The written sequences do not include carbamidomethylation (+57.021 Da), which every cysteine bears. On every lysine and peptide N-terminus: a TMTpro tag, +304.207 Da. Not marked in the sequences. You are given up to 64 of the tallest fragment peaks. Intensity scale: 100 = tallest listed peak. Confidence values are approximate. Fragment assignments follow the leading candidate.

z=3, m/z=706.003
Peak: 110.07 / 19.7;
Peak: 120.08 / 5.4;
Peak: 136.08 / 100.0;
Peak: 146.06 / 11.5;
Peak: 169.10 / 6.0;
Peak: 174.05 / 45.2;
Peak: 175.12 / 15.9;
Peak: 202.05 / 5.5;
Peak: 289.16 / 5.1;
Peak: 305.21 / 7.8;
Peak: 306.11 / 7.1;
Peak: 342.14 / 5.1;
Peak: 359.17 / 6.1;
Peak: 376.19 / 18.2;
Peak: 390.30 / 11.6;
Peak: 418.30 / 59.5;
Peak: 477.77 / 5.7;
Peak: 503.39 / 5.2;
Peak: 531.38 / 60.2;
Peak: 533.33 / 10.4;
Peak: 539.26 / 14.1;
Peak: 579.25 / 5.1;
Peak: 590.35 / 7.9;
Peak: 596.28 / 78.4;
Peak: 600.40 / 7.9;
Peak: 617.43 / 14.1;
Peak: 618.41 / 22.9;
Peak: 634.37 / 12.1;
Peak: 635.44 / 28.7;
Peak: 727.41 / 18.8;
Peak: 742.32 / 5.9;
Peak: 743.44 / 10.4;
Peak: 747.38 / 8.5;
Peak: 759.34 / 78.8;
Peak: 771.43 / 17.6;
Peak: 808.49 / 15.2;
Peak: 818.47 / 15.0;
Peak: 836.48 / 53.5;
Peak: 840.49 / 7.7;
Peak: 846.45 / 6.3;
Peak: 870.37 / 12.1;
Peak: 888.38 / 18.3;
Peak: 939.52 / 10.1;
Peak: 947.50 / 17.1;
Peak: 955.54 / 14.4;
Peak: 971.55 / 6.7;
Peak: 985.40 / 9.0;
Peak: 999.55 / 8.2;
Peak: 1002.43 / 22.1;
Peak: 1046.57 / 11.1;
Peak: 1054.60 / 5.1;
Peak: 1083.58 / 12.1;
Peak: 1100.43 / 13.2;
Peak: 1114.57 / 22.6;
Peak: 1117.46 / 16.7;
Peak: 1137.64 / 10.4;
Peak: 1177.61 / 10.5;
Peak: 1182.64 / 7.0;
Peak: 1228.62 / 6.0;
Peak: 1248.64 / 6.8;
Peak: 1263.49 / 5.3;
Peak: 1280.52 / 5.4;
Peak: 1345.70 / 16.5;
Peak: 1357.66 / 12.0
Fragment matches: 175.12 y(1) +R | 289.16 y(2) +N | 376.19 y(3) +S | 539.26 y(4) +Y | 596.28 y(5) +G | 759.34 y(6) +Y | 888.38 y(7) +E | 1002.43 y(8) +N | 1117.46 y(9) +D | 1280.52 y(10) +Y | 418.30 b(1) +L | 531.38 b(2) +I | 618.41 b(3) +S | 836.48 b(4) +W[Dioxidation] | 999.55 b(5) +Y | 1114.57 b(6) +D | 1228.62 b(7) +N | 1357.66 b(8) +E | 359.17 y(3)-NH3 | 579.25 y(5)-NH3 | 742.32 y(6)-NH3 | 870.37 y(7)-H2O | 985.40 y(8)-NH3 | 1100.43 y(9)-NH3 | 1263.49 y(10)-NH3 | 600.40 b(3)-H2O | 818.47 b(4)-H2O | 390.30 a(1) | 503.39 a(2) | 808.49 a(4) | 971.55 a(5) | 306.11 int. SW[Dioxidation] | 136.08 imm(Y) | 305.21 tag ion
Ranked matches:
  LISW[Dioxidation]YDNEYGYSNR (probable, 90%)
Elemental formula: C89[13C]7H135N21[15N]2O31 | Calculated monoisotopic mass: 2114.9870 Da | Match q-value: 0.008 | Observed mass: 2114.987 Da | Residues the ladder does not order: none

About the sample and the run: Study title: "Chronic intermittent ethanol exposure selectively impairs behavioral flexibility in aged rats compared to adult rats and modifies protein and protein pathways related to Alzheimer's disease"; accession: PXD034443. The sample is from Rattus norvegicus. Sample conditions: material: hippocampus; time: young adult (8 weeks old at start); tmt mix: ethanol gavage and water gavage rats; fraction: 6. The protein sample was treated with trypsin for digestion. The experiment used Q Exactive HF as its mass spectrometer.